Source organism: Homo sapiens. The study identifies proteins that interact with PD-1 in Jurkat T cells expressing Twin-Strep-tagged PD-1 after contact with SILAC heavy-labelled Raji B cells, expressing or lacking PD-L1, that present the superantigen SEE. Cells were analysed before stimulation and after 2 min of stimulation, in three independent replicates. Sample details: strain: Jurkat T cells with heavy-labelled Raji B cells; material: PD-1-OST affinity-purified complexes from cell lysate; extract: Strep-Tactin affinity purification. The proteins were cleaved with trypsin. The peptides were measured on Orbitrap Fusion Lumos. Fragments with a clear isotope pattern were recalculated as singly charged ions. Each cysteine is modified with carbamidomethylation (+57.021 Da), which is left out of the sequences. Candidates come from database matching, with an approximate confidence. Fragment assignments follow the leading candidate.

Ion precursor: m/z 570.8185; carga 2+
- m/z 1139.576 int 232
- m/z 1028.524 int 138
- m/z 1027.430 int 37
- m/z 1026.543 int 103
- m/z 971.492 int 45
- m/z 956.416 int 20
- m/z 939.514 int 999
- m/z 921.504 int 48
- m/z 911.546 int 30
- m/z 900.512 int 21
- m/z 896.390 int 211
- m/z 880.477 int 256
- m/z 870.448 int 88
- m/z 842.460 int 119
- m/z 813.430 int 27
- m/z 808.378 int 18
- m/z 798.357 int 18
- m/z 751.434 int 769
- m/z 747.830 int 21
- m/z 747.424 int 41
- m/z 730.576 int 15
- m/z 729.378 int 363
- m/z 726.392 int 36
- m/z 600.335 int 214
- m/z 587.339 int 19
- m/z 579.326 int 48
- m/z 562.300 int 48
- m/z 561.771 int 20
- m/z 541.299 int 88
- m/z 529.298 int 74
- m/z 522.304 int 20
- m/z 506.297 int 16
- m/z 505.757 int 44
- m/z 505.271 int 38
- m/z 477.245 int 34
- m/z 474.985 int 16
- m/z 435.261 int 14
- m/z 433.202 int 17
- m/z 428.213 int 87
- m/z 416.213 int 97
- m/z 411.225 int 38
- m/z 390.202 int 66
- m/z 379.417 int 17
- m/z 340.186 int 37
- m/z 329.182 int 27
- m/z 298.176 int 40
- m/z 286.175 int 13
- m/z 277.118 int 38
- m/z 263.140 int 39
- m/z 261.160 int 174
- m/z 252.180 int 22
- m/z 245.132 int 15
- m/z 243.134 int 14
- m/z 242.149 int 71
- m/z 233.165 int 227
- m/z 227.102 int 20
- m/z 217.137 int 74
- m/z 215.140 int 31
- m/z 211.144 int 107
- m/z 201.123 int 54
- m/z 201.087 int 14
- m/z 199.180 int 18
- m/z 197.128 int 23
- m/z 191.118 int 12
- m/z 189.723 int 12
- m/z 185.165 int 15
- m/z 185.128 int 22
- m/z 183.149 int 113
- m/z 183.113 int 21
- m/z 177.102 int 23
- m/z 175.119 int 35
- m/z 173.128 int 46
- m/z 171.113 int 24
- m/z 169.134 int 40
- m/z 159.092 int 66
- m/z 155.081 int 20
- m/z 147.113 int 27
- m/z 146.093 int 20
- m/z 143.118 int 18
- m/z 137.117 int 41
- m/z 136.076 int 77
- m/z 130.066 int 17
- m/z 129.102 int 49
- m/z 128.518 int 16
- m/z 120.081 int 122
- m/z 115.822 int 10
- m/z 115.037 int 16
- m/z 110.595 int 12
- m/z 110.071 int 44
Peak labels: immonium F at 120.081, y1 at 185.128, a2 at 233.165, y2 at 242.149, b2 at 261.160, int. EPI at 340.186, b3 at 390.202, y4 at 428.213, y9-18^2 at 505.271, y5 at 541.299, parent-17^2 at 562.300, b5 at 600.335, y7 at 751.434, y8 at 880.477
Best match: IFEPILGEGR(+10)
Posterior probability: 98%
Error: +0.9 ppm
Cleavages seen: 6 of 9
Taxon: Homo sapiens